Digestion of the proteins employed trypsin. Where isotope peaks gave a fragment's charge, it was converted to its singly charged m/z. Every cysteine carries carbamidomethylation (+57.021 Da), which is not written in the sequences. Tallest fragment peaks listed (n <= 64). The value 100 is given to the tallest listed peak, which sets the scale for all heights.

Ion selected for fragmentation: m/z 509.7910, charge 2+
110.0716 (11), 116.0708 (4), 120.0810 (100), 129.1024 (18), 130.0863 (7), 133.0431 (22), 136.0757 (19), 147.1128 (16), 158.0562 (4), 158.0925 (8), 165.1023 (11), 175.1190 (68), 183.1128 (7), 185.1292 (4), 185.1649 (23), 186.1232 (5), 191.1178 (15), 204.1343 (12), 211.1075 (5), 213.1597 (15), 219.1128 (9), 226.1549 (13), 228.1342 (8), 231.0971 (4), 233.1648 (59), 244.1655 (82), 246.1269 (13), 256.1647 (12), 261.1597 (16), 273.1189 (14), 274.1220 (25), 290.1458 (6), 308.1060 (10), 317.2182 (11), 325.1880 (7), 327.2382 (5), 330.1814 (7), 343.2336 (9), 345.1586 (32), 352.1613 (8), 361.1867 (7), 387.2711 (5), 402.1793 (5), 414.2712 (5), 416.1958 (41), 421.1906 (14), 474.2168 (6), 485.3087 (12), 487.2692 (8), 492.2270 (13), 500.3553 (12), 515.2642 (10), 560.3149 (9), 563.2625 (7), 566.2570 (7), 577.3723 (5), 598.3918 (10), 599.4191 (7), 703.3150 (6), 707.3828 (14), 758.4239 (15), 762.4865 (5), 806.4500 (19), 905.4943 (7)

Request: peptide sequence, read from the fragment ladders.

Precursor m/z = 509.7910, charge = 2+, neutral mass = 1017.567 Da.

Here is the y series, read from the C-terminus and starting from water plus a proton (19.018):
y1 147.1128: +128.0950 = K
y2 244.1655: +97.0527 = P
y3 343.2336: +99.0681 = V
y4 414.2712: +71.0376 = A
y5 485.3087: +71.0375 = A
y6 598.3918: +113.0831 = L/I
y7 758.4239: +160.0321 = C(+57.02)
y8 905.4943: +147.0704 = F
Taking the last y ion from MH+ leaves 113.08 = L/I

b ions: N-terminus first, starting mass one proton (1.007):
b2 261.1597: +260.1524 = a gap, perhaps F + L/I
b3 421.1906: +160.0309 = C(+57.02)

Spectrum assigned to IFCLAAVPK (calc. 1017.568 Da). The masses do not tell L from I, so that choice is not read from the ladders.

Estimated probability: 99%
Peak identities: 120.08 imm F; 129.10 y(1)-H2O; 130.09 y(1)-NH3; 133.04 imm C(cam); 147.11 y(1); 226.15 y(2)-H2O; 233.16 a(2); 244.17 y(2); 256.16 int LAA; 261.16 b(2); 343.23 y(3); 345.16 int CLA; 414.27 y(4); 416.20 int CLAA; 421.19 b(3); 485.31 y(5); 492.23 int FCLA; 598.39 y(6); 758.42 y(7); 905.49 y(8)